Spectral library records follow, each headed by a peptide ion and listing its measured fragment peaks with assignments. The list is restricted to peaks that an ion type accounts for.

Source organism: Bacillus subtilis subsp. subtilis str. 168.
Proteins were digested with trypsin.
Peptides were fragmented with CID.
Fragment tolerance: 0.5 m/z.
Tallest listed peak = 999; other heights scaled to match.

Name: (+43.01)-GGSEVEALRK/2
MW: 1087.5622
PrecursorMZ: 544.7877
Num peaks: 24
227.01 151 b3-H2O
285.11 999 y2-H2O
303.19 219 y2
356.10 360 b4-H2O
374.13 284 b4
398.25 215 y3-H2O
416.32 257 y3
455.17 75 b5-H2O
466.28 263 y8++
470.35 72 y4-NH3
473.24 206 b5
487.34 663 y4
488.32 189 y4 13C
494.85 356 y9++
598.31 84 y5-H2O
602.24 76 b6
616.37 937 y5
617.36 176 y5 13C
715.44 717 y6
716.54 183 y6 13C
844.55 197 y7
845.57 64 y7 13C
942.54 177 b9
943.58 60 b9 13C
Estimated probability: 90%